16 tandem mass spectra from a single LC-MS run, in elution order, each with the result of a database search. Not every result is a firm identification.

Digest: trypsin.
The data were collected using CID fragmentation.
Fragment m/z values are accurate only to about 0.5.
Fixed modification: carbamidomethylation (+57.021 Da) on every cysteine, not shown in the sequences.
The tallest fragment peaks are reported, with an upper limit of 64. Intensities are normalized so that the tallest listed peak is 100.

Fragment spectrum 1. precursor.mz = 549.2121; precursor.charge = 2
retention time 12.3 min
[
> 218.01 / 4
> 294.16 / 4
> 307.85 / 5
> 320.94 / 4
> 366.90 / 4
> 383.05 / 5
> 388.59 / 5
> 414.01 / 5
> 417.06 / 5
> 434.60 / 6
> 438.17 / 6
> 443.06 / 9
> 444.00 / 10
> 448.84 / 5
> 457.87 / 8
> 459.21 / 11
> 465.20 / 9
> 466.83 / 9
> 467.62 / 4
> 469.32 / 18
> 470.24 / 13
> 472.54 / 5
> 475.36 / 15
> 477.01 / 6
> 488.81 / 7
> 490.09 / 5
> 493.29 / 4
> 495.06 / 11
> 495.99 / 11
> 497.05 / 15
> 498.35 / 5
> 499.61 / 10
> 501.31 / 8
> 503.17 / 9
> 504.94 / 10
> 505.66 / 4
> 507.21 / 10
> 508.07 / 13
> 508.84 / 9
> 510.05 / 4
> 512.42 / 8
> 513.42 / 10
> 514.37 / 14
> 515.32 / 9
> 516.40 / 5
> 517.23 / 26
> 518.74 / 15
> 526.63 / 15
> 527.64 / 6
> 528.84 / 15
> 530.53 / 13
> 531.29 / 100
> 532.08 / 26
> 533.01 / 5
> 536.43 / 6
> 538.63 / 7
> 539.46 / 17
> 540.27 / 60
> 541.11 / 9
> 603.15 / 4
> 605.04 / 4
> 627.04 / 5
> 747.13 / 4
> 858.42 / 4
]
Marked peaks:
mz,ion
294.16,y2
438.17,y4
495.06,y5
469.32,y9++
475.36,b4
603.15,b5
747.13,b7
540.27,precursor-H2O++
Ranked matches: {"CPGCQGSGM[Oxidation]K": "99%"}
Monoisotopic mass: 1096.4100 Da
Precursor mass error: -0.3 ppm
Bond coverage: 6 of 9
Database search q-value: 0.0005

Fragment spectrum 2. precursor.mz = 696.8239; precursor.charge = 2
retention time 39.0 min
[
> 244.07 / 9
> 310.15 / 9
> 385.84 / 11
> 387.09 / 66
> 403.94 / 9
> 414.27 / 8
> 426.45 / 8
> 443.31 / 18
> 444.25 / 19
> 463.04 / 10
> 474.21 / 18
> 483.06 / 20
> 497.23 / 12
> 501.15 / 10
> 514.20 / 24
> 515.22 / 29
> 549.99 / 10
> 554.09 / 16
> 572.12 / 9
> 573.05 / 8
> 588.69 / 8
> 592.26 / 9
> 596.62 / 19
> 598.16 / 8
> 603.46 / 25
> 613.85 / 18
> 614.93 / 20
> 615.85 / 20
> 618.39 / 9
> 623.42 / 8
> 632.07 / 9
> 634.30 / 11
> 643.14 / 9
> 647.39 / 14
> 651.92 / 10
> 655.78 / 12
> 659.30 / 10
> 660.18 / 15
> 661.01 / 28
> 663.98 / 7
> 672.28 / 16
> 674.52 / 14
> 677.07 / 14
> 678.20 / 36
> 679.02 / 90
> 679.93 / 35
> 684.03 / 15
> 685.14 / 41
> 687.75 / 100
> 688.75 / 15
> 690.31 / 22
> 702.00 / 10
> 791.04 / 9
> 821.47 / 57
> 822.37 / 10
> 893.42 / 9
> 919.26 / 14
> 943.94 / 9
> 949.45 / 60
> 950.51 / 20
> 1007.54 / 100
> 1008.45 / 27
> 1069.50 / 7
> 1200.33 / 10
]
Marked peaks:
mz,ion
387.09,y3
474.21,y4
603.46,y5
690.31,y6
821.47,y7
949.45,y9
444.25,b5
501.15,b6
572.12,b7
919.26,b10
672.28,y6-H2O
483.06,b6-H2O
685.14,b8-H2O
687.75,precursor-H2O++
822.37,y7 isotope
950.51,y9 isotope
Ranked matches: {"EAGGEGAMSESVLR": "99%"}
Monoisotopic mass: 1391.6351 Da
Precursor mass error: -1.3 ppm
Bond coverage: 7 of 13
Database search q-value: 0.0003

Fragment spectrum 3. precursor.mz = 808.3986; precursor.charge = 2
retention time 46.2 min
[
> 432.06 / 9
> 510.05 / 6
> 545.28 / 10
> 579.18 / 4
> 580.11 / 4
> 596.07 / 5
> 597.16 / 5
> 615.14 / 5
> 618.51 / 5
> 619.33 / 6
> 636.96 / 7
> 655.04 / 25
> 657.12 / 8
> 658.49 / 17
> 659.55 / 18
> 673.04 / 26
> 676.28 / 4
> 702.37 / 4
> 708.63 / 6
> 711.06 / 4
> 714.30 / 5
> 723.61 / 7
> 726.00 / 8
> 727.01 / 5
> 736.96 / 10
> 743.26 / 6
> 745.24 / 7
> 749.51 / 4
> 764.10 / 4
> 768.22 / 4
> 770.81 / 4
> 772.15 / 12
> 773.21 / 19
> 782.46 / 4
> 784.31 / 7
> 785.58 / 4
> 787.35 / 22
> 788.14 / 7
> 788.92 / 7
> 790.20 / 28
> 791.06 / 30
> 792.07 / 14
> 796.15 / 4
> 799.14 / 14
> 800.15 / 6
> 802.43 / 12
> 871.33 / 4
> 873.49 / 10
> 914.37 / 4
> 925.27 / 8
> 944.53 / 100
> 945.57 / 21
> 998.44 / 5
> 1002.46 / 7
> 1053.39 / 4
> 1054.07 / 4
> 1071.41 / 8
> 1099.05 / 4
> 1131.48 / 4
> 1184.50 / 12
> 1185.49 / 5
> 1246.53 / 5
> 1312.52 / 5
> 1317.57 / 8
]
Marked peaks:
mz,ion
432.06,y3
545.28,y4
745.24,y6
802.43,y7
873.49,y8
1002.46,y9
1131.48,y10
1246.53,y11
1317.57,y12
659.55,y12++
743.26,b7
871.33,b9
1071.41,b11
1184.50,b12
1312.52,b13
784.31,y7-H2O
597.16,b6-NH3
1053.39,b11-H2O
1185.49,b12 isotope
Ranked matches: {"VAQADEEAGSLLQER": "99%"}
Monoisotopic mass: 1614.7849 Da
Precursor mass error: -1.4 ppm
Bond coverage: 10 of 14
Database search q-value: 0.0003

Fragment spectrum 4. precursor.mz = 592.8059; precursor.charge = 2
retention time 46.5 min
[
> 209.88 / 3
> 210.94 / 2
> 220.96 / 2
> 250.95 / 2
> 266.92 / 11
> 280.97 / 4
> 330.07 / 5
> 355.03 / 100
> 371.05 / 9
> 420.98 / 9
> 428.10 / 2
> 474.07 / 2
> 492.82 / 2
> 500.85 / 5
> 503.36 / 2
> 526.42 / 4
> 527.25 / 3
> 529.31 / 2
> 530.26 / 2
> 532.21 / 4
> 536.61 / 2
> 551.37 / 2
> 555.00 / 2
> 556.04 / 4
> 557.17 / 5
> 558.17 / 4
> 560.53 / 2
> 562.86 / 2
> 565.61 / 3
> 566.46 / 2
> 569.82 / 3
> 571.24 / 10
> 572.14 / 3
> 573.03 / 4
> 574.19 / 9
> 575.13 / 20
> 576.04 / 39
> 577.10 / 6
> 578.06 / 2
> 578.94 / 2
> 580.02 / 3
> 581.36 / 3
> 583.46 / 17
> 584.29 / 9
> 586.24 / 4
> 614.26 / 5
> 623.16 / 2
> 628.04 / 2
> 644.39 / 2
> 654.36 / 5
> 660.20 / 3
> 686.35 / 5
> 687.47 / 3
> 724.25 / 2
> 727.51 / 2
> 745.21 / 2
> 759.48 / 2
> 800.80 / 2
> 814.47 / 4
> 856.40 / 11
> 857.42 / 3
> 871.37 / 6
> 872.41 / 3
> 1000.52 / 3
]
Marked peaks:
mz,ion
571.24,y4
686.35,y5
814.47,y7
871.37,y8
1000.52,y9
500.85,y9++
371.05,b4
614.26,b7
586.24,a7
583.46,precursor-H2O++
572.14,y4 isotope
872.41,y8 isotope
Ranked matches: {"IAEGGADPWLR": "99%"}
Monoisotopic mass: 1183.5986 Da
Precursor mass error: -1.1 ppm
Bond coverage: 5 of 10
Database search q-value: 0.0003

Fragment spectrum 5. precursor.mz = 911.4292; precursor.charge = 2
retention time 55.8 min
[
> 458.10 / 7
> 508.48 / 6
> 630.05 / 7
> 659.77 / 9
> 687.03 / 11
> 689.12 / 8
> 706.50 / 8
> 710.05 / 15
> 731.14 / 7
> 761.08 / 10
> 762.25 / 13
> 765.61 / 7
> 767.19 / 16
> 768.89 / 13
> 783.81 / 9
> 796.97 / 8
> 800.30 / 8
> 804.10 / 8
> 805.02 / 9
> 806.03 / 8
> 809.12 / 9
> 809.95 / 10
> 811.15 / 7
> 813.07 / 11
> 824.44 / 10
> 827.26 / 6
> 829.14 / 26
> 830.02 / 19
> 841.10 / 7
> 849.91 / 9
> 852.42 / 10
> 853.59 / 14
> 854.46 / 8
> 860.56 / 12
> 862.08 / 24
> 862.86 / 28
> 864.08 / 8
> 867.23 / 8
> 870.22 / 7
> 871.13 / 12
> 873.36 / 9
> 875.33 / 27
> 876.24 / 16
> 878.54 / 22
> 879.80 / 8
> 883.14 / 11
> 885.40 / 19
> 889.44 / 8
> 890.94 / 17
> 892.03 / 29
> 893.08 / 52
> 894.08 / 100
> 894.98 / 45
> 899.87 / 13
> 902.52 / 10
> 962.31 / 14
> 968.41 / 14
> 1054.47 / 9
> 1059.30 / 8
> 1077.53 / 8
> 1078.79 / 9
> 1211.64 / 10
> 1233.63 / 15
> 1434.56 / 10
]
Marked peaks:
mz,ion
762.25,y6
875.33,y7
962.31,y8
1077.53,y9
1233.63,y11
1059.30,y9-H2O
902.52,precursor-H2O++
876.24,y7 isotope
Ranked matches: {"M[Oxidation]IQAEGVDSLSEEELR": "90%"}
Monoisotopic mass: 1820.8462 Da
Precursor mass error: -1.3 ppm
Bond coverage: 5 of 15
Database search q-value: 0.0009

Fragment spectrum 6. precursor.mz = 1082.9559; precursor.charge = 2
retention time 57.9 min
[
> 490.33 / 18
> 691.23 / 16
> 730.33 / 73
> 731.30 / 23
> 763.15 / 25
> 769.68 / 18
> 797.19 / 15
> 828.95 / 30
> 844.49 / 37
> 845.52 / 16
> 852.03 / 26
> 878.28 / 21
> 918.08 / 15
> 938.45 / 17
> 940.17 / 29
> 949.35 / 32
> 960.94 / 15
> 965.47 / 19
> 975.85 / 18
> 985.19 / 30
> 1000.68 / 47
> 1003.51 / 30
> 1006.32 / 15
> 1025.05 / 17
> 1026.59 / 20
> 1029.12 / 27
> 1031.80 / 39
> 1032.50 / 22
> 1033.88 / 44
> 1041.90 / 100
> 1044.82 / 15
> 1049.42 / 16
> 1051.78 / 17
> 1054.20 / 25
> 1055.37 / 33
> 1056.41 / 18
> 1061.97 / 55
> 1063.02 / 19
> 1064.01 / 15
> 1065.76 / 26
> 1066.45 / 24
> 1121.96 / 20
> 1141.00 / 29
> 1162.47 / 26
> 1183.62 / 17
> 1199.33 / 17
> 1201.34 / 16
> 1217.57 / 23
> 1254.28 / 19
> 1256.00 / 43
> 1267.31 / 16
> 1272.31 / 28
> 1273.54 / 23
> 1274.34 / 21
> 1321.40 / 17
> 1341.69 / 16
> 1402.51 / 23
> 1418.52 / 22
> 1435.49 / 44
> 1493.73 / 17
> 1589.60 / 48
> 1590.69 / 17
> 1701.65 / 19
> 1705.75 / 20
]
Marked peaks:
mz,ion
730.33,y7
844.49,y8
1589.60,y14
852.03,y15++
691.23,b5
949.35,b7
1321.40,b10
1435.49,b11
1418.52,b11-NH3
1049.42,a8
731.30,y7 isotope
845.52,y8 isotope
1590.69,y14 isotope
Ranked matches: {"WEFIDEEQDENPNAASDR": "90%"}
Monoisotopic mass: 2163.8981 Da
Precursor mass error: -0.4 ppm
Bond coverage: 6 of 17
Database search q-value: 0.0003

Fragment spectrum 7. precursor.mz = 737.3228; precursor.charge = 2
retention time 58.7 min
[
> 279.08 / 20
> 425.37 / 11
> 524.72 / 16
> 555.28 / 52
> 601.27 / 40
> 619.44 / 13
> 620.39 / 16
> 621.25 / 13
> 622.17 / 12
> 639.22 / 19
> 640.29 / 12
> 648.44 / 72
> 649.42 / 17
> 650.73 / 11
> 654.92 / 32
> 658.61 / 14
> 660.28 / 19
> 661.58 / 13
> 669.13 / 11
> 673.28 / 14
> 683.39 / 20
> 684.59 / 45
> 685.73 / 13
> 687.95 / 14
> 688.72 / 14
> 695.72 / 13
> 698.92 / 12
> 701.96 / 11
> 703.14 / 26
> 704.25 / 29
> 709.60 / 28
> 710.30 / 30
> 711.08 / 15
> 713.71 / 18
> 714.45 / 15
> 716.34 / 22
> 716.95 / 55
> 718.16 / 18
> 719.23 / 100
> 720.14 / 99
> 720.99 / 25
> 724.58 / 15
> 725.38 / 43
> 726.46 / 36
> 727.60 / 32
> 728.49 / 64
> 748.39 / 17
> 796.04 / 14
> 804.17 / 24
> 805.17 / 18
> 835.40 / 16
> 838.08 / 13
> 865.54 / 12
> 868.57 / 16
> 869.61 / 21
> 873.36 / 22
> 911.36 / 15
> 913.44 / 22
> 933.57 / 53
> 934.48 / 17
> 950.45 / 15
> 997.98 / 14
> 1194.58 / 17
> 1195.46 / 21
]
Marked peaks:
mz,ion
601.27,y6
748.39,y7
835.40,y8
950.45,y9
639.22,b6
873.36,b8
1194.58,y11-H2O
728.49,precursor-H2O++
Ranked matches: {"GFGDFDSFGGTPNR": "90%"}
Monoisotopic mass: 1472.6321 Da
Precursor mass error: -0.7 ppm
Bond coverage: 4 of 13
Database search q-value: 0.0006

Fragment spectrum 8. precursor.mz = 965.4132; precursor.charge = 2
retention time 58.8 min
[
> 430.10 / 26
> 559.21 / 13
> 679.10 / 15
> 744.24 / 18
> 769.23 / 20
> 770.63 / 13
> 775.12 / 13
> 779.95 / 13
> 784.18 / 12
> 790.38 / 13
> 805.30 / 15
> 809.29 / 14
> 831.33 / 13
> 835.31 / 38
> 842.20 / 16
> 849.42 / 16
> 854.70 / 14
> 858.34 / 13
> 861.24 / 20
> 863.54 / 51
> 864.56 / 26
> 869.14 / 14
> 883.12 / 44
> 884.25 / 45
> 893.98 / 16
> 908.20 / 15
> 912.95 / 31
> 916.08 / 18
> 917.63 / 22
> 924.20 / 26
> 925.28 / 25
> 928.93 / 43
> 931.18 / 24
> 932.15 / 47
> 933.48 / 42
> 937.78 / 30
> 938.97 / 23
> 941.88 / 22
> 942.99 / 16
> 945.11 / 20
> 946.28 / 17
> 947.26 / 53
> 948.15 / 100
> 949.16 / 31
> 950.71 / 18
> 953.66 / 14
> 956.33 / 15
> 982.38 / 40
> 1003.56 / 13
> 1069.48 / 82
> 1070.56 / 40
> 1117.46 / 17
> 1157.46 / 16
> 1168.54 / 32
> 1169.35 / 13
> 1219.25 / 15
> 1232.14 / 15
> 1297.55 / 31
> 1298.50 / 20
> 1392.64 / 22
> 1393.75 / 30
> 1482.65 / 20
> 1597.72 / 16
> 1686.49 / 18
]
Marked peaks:
mz,ion
559.21,y5
835.31,y7
982.38,y8
1069.48,y9
1168.54,y10
1297.55,y11
1482.65,y13
1597.72,y14
863.54,y15++
861.24,b8
948.15,b9
1686.49,b15
744.24,b7-H2O
931.18,b9-NH3
430.10,y4 or b4-H2O
956.33,precursor-H2O++
949.16,b9 isotope
1070.56,y9 isotope
1169.35,y10 isotope
1298.50,y11 isotope
Ranked matches: {"GM[Oxidation]QDGQEVSFFEEGEPK": "99%"}
Monoisotopic mass: 1928.8098 Da
Precursor mass error: +1.0 ppm
Bond coverage: 10 of 16
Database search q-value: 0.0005

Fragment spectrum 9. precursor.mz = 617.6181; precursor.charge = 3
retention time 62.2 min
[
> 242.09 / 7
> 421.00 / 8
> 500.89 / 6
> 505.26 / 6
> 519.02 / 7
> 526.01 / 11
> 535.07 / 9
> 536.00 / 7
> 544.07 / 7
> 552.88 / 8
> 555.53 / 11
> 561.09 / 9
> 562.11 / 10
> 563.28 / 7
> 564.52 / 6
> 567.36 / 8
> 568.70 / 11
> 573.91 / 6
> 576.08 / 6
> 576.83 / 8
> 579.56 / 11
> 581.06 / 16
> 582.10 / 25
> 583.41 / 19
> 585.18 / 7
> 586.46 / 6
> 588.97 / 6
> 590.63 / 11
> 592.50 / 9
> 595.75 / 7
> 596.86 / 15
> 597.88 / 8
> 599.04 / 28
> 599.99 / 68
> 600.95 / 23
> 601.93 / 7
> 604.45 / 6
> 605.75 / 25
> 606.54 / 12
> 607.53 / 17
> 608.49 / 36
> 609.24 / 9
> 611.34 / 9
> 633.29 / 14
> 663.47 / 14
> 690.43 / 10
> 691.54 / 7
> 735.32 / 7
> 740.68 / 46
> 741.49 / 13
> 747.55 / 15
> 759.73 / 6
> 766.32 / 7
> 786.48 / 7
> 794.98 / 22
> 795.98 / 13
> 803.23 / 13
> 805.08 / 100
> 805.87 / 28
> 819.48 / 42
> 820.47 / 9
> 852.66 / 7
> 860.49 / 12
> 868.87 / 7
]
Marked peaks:
mz,ion
803.23,y6
552.88,y9++
582.10,b11++
663.47,b12++
Ranked matches: {"LASSCDIMGLNYYTSR": "90%"}
Monoisotopic mass: 1849.8339 Da
Precursor mass error: -0.8 ppm
Bond coverage: 4 of 15
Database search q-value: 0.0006

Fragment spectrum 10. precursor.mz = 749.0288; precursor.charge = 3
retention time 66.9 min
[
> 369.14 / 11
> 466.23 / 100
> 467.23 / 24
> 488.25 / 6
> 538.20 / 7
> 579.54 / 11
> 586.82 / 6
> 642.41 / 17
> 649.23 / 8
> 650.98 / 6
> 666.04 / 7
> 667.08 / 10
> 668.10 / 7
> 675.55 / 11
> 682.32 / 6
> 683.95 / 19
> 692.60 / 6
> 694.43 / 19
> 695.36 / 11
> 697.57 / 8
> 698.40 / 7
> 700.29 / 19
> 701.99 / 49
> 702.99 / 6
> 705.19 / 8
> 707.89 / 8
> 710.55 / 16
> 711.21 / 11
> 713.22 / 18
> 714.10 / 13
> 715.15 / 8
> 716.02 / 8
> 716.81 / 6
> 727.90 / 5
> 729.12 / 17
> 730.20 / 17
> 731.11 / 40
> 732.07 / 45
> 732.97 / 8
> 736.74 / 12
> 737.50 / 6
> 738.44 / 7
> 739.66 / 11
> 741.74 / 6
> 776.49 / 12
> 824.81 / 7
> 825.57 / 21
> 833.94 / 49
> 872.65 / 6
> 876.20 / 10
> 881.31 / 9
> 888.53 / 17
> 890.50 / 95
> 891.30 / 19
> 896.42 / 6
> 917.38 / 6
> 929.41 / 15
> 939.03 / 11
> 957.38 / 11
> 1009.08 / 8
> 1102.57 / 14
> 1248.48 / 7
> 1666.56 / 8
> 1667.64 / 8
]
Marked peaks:
mz,ion
369.14,y3
466.23,y4
579.54,y5
694.43,y6
825.57,y7
896.42,y8
957.38,b10
1248.48,b13
675.55,b14++
711.21,b15++
776.49,b16++
1666.56,b17
833.94,b17++
890.50,b18++
939.03,b19++
692.60,y13-H2O++
538.20,b7-H2O
824.81,b17-H2O++
929.41,a10
881.31,y16++ or b18-H2O++
695.36,y6 isotope
1667.64,b17 isotope
Ranked matches: {"VGEGAAAQCISGFTAMDIPPPR": "90%"}
Monoisotopic mass: 2244.0667 Da
Precursor mass error: -1.0 ppm
Bond coverage: 8 of 21
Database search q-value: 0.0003

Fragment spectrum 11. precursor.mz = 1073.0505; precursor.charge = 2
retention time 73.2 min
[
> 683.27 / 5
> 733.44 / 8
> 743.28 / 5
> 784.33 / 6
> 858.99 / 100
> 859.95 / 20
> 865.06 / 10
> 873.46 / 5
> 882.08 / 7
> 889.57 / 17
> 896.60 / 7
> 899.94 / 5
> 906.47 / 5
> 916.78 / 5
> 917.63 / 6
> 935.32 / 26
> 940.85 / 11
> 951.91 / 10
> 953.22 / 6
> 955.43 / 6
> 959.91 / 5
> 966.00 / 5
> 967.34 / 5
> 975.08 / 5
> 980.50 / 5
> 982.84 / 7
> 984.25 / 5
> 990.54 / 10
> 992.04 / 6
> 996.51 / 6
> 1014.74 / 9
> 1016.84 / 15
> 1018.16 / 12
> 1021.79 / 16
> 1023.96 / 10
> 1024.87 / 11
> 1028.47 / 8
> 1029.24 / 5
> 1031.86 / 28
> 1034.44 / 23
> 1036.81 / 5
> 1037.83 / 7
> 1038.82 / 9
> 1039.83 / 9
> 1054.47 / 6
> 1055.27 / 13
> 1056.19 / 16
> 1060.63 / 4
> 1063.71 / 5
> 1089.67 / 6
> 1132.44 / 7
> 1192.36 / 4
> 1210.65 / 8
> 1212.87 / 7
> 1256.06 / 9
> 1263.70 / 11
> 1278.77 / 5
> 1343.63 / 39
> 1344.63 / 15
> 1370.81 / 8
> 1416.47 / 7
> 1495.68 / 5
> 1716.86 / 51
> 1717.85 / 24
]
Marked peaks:
mz,ion
733.44,y7
935.32,y9
1034.44,y10
1343.63,y13
1716.86,y16
858.99,y16++
951.91,y18++
1016.84,y19++
1210.65,b11
784.33,b7-H2O
1344.63,y13 isotope
1717.85,y16 isotope
Ranked matches: {"IESVPEFPLVVSDSAEGIEK": "90%"}
Monoisotopic mass: 2144.0889 Da
Precursor mass error: -1.1 ppm
Bond coverage: 7 of 19
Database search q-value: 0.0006

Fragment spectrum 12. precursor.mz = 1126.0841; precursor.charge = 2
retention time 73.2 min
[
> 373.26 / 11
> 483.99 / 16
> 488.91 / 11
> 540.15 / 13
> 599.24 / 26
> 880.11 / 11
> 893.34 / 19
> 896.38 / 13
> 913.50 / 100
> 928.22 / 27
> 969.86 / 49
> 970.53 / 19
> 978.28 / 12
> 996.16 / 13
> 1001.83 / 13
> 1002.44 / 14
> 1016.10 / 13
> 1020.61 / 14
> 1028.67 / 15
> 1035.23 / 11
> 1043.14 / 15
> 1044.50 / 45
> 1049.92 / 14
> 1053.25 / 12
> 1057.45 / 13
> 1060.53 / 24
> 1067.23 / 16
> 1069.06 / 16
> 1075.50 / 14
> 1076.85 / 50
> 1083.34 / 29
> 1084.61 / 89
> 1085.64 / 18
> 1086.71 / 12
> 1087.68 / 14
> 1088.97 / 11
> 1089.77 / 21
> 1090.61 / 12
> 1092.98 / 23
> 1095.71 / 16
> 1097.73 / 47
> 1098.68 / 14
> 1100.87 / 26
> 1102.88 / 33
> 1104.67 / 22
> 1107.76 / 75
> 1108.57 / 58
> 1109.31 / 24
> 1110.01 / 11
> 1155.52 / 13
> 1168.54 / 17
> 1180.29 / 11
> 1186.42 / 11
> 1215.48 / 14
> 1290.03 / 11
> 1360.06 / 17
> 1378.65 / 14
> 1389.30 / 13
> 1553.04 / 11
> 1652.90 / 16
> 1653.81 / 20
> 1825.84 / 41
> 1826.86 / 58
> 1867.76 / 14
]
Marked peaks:
mz,ion
373.26,y3
599.24,y5
1083.34,y11
1825.84,y19
913.50,y19++
969.86,y20++
1069.06,y22++
1168.54,b12
1652.90,b18
896.38,a10
1653.81,b18 isotope
Ranked matches: {"NVVLPTGGDAMIASLAAAPEPEK": "60%", "NVVLPTGGDAMIASIAAAPEPEK": "30%"}
The I/L forms fit the peaks equally well.

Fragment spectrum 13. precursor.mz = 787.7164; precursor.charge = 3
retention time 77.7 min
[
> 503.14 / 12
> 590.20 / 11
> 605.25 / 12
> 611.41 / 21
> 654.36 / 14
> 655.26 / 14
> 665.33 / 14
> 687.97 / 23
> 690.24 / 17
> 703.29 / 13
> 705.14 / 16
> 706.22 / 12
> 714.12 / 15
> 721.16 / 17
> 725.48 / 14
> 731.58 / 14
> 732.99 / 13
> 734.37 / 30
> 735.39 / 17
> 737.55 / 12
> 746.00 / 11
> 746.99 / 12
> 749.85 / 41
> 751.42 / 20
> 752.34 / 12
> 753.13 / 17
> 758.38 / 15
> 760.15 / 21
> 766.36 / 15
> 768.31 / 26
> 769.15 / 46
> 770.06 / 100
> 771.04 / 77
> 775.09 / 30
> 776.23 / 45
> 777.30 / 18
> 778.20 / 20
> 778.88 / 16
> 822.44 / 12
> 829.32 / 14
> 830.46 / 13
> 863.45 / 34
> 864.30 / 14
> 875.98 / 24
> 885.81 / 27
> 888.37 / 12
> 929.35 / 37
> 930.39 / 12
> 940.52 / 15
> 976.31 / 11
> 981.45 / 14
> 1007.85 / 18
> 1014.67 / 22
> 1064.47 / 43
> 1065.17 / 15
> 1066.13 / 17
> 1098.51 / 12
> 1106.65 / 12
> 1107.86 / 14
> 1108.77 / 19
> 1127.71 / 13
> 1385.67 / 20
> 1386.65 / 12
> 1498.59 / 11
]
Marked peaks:
mz,ion
605.25,y5
734.37,y6
863.45,y7
731.58,y12++
875.98,y14++
940.52,y15++
611.41,b6
1127.71,b10
1385.67,b12
749.85,b13++
1064.47,b18++
735.39,y6 isotope
864.30,y7 isotope
1386.65,b12 isotope
Ranked matches: {"GVIVLEECNLEEIEEEELSK": "90%"}
Monoisotopic mass: 2360.1305 Da
Precursor mass error: -1.3 ppm
Bond coverage: 9 of 19
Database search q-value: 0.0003

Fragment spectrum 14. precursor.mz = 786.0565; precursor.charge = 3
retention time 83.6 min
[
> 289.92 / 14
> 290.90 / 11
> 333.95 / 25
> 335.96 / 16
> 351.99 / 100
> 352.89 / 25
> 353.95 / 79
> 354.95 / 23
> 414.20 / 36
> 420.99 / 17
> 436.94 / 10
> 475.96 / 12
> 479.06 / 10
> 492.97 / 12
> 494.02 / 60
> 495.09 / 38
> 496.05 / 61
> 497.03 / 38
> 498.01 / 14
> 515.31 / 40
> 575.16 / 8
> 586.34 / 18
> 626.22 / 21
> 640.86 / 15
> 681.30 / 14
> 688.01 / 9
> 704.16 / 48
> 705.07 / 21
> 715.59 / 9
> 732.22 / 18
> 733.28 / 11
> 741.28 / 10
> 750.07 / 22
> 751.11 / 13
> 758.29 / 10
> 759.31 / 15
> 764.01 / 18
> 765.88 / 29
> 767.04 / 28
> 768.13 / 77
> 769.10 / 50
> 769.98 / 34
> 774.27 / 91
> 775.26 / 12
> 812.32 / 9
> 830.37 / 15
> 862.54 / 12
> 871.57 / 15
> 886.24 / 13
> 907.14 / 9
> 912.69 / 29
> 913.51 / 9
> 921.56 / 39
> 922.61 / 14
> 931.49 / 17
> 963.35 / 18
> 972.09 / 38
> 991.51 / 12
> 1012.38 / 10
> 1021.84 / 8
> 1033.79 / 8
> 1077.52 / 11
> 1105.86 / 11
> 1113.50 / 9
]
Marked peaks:
mz,ion
414.20,y4
515.31,y5
586.34,y6
862.54,y8
764.01,y14++
830.37,b8
931.49,b9
640.86,b12++
886.24,b16++
921.56,b17++
972.09,b18++
1105.86,b21++
812.32,b15++ or b8-H2O
Ranked matches: {"ANSESDLLTTFTVDEFATPGLK": "90%"}
Monoisotopic mass: 2355.1482 Da
Precursor mass error: -0.2 ppm
Bond coverage: 8 of 21
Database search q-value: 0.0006

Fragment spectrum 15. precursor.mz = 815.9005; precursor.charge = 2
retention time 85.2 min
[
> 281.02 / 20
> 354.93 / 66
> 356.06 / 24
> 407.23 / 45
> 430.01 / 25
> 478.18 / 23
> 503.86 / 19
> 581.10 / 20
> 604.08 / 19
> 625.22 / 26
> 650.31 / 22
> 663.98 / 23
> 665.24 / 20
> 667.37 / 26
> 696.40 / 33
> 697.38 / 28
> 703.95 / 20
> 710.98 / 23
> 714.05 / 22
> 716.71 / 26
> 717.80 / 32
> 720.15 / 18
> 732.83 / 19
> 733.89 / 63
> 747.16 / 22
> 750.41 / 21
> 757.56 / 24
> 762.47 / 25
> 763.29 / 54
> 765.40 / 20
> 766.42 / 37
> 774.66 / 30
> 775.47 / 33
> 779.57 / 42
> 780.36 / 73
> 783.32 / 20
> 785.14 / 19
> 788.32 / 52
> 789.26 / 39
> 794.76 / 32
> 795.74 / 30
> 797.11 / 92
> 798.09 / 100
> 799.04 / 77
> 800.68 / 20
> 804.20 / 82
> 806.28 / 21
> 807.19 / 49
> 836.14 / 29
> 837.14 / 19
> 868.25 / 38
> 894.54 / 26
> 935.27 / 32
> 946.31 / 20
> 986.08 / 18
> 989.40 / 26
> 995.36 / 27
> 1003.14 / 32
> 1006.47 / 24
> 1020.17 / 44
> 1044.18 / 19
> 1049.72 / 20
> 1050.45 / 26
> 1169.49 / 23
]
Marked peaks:
mz,ion
625.22,y5
696.40,y6
797.11,y7
868.25,y8
650.31,b5
763.29,b6
935.27,b8
1006.47,b9
1169.49,b10
807.19,precursor-H2O++
Ranked matches: {"DLEEYIATAYSSIR": "90%"}
Monoisotopic mass: 1629.7886 Da
Precursor mass error: -1.3 ppm
Bond coverage: 6 of 13
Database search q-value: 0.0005

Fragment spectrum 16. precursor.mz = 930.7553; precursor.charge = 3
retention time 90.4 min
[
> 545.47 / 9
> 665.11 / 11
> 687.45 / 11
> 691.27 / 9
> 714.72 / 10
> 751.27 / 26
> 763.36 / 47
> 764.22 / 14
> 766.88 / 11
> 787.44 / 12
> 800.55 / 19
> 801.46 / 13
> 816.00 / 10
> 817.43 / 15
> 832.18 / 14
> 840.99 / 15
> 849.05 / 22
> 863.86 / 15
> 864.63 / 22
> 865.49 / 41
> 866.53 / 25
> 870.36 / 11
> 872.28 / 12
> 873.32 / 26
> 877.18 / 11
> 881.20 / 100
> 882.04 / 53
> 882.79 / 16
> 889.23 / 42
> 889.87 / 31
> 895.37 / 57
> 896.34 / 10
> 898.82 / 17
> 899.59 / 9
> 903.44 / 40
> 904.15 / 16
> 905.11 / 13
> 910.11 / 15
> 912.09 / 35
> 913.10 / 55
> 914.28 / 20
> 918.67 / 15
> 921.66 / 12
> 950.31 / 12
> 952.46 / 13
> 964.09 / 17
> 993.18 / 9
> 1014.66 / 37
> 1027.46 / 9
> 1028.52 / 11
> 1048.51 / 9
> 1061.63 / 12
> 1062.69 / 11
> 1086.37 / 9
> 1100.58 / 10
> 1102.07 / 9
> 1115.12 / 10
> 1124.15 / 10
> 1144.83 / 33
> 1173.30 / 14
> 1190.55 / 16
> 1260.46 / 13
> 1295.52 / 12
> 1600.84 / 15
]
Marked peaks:
mz,ion
763.36,y6
864.63,y7
1027.46,y8
1190.55,y9
751.27,b14++
1600.84,b15
964.09,b17++
1014.66,b18++
764.22,y6 isotope
Ranked matches: {"QGDTSYAQMFTDVGVYYTPACIFR": "60%"}